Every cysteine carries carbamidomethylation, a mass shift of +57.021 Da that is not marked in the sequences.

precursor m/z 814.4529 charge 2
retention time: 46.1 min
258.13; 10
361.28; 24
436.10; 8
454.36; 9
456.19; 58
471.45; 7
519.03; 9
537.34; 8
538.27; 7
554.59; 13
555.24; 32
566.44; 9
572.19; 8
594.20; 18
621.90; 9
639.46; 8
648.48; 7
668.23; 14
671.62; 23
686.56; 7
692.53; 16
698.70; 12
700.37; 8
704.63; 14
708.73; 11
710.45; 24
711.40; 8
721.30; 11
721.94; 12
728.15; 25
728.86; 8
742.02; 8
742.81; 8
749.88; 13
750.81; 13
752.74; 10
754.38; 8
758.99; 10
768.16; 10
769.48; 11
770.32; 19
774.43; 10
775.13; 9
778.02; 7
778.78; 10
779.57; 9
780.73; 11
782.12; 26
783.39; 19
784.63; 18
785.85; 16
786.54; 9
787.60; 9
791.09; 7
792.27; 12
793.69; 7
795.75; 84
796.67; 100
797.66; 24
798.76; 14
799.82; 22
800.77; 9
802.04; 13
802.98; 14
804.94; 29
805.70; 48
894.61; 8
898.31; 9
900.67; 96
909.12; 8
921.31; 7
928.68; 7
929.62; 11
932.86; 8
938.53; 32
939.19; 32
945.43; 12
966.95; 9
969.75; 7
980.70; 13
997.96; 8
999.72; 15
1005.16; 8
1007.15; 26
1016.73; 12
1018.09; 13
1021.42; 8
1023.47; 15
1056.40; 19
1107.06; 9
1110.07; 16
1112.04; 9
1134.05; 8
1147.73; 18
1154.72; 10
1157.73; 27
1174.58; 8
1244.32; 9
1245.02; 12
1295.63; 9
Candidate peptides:
1) QLAASTGVPVTLDISR (high, 99%)
Modified residues: none | Elemental formula: C70H122N20O24 | Theoretical neutral mass: 1626.8941 Da | Precursor mass error: -1.7 ppm | Intensity explained: 18% | Bonds covered: 4 of 15 | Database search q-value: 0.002 | From protein: C2 NT-type domain-containing protein (Tb08.10J17.430, Q581A4) | Protein's organism: Trypanosoma brucei | Observed mass: 1626.891 Da
Ions assigned:
| m/z | ion |
|---|---|
| 900.67 | y8 |
| 999.72 | y9 |
| 1056.40 | y10 |
| 1157.73 | y11 |
| 471.45 | b5 |
| 572.19 | b6 |
| 728.15 | b8 |
| 555.24 | b6-NH3 |
| 700.37 | a8 |
| 805.70 | prec-H2O 2+ |

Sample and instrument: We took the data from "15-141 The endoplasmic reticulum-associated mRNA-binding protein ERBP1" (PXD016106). Source species: Trypanosoma brucei. The sample: material: bloodstream-form cells, affinity-purified protein complexes; extract: tandem affinity purification eluate. The digestion used trypsin. Instrument: LTQ Orbitrap, CID. Fragment m/z values are accurate only to about 0.5.